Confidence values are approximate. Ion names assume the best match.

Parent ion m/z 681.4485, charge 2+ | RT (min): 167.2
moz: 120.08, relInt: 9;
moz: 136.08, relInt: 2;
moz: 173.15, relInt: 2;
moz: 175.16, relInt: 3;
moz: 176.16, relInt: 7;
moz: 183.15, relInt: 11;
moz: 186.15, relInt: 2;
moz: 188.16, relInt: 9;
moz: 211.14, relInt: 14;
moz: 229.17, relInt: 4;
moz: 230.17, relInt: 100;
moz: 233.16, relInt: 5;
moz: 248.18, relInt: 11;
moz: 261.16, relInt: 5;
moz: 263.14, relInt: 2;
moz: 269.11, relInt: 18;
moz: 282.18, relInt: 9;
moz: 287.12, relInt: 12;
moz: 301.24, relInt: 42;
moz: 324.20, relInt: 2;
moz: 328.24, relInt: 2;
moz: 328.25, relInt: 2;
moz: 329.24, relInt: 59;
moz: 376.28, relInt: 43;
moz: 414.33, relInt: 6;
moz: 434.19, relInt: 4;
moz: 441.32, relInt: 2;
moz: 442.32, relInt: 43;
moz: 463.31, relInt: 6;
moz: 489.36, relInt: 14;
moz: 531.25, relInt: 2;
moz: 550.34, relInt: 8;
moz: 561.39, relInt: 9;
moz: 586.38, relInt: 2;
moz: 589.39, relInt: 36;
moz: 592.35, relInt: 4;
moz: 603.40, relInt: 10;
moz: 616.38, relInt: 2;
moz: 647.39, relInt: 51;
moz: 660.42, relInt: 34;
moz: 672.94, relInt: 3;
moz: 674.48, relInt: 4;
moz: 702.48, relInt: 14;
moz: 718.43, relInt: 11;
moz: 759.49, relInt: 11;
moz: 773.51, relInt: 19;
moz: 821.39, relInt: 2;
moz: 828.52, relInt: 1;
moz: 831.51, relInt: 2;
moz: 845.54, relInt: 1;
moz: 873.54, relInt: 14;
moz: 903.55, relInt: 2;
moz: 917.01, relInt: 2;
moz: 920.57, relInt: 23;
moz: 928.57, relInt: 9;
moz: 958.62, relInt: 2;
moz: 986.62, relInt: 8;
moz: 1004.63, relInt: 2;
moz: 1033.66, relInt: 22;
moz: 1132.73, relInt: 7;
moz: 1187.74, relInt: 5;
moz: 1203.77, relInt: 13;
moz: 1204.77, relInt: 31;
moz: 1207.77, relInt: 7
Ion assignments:
mz,ion
376.28,y1 +K(+229.16)
489.36,y2 +L
603.40,y3 +N
660.42,y4 +G
773.51,y5 +L
920.57,y6 +F
1033.66,y7 +L
329.24,b1 +(+229.16)-V
442.32,b2 +L
589.39,b3 +F
702.48,b4 +L
759.49,b5 +G
873.54,b6 +N
986.62,b7 +L
586.38,y3-NH3
903.55,y6-NH3
301.24,a1
414.33,a2
561.39,a3
674.48,a4
845.54,a6
958.62,a7
672.94,p-NH3^2+
233.16,internal LF-CO
261.16,internal LF
120.08,imm F
230.17,intact tag
Proposed peptide: (+229.16)-VLFLGNLK(+229.16)
Est. probability: 0.99
Next best: none
PTMs: a TMT 6/10/11-plex tag on the N-terminus and a TMT 6/10/11-plex tag on K8; Molecular formula: C60[13C]8H114N12[15N]2O14; Bond coverage: 7 of 7; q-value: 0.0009; Protein: Coronin-2A (CORO2A, Q92828); Species: Homo sapiens; Order not fixed by the main ion series: none

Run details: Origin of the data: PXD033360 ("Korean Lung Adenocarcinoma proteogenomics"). Organism(s): Homo sapiens. Experimental condition: material: lung tissue; clinical group: never-smoker lung adenocarcinoma without EGFR or ALK alteration; extract: tryptic peptides, high-pH reversed-phase fraction, global proteome; fraction: 14. Digest: trypsin. Which instrument and fragmentation? Q Exactive and HCD.